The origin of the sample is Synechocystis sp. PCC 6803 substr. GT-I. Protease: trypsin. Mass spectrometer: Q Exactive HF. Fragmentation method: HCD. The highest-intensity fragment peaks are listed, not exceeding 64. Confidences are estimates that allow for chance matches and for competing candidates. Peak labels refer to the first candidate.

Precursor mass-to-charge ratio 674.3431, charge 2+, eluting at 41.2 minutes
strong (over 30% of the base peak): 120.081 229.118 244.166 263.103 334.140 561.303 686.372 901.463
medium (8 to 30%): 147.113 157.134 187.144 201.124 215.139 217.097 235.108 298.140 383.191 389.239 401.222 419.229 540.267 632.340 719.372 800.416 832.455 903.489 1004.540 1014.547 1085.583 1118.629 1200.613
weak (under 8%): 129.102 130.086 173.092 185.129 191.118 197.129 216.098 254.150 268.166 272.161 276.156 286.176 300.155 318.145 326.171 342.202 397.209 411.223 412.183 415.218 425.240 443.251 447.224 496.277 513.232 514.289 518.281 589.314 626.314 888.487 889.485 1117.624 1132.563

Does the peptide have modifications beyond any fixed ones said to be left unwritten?
None.

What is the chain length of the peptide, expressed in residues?
Length: 12 residues.

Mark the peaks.
- 147.113: y1 +K
- 276.156: y2 +E
- 389.239: y3 +L
- 518.281: y4 +E
- 589.314: y5 +A
- 686.372: y6 +P
- 800.416: y7 +N
- 901.463: y8 +T
- 1014.547: y9 +I
- 1085.583: y10 +A
- 1200.613: y11 +D
- 263.103: b2 +FD
- 334.140: b3 +A
- 447.224: b4 +I
- 129.102: y1-H2O
- 130.086: y1-NH3
- 235.108: a2
- 419.229: a4
- 157.134: internal-AI-CO
- 185.129: internal-AI
- 187.144: internal-IT-CO
- 197.129: internal-IT-H2O
- 215.139: internal-IT
- 216.098: internal-TN
- 268.166: internal-AIT-H2O
- 286.176: internal-AIT
- 298.140: internal-PAE
- 300.155: internal-DAI
- 411.223: internal-PAEL
- 412.183: internal-NPAE
- 540.267: internal-PAELE
- 120.081: immonium F

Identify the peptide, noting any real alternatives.
FDAITNPAELEK
Assignment confidence: confident
Lower-ranked matches: nothing close
Likely also present: VEITAISAPGYPK, charge 2, m/z 673.37; its peaks: b2 229.118, y2 244.166, b3 342.202, b4 443.251, b5 514.289, y5 561.303, y6 632.340, y7 719.372, y8 832.455, y9 903.489, y10 1004.540, y11 1117.624